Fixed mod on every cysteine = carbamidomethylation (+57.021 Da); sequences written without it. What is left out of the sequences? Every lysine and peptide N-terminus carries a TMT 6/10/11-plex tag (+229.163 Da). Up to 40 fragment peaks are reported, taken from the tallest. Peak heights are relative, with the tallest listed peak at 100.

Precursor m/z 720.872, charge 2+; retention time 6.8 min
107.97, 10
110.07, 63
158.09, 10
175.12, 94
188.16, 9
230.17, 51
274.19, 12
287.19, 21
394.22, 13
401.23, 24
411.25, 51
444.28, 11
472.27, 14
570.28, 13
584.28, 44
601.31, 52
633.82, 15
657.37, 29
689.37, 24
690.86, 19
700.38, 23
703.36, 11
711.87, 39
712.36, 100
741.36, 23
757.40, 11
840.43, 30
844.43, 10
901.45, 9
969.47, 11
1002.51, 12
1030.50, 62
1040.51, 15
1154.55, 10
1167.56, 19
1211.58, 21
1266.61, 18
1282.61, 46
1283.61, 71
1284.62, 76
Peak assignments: y1 (175.12); y2 (274.19); y3 (411.25); y7 (741.36); y8 (840.43); y9 (969.47); y10 (1040.51); y11 (1154.55); b1 (287.19); b2 (401.23); b3 (472.27); b4 (601.31); b5 (700.38); b6 (757.40); b7 (844.43); b8 (901.45); b9 (1030.50); b10 (1167.56); b10^2 (584.28); b11^2 (633.82); y1-NH3 (158.09); y3-NH3 (394.22); a3 (444.28); a9 (1002.51); p-H2O^2 (711.87); p-NH3^2 (712.36); imm. H (110.07); whole tag (230.17)
Best candidate: GNAEVGSGEHVR (secure)
Elemental formula: C56[13C]4H98N19[15N]O21 | Theoretical neutral mass: 1439.7320 Da | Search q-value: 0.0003 | Precursor neutral mass: 1439.729 Da

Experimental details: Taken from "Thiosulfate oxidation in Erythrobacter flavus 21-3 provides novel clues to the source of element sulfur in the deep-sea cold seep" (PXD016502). The origin of the sample is Qipengyuania flava. The study asks how the cold-seep bacterium Erythrobacter flavus 21-3, which lacks the Sox complex, oxidises thiosulfate and makes zero-valent sulfur. TMT proteomics compared cells grown in 2216E medium with or without 40 mM thiosulfate, harvested at 18 h and 36 h, in three biological replicates. Candidate genes were then tested with knockout mutants. Conditions of this sample: strain: 21-3; genome: CP032228; material: cells; genotype: wild type; medium: 2216E marine broth in artificial seawater. The peptides come from proteins digested with trypsin. Measured on Q Exactive Plus (HCD).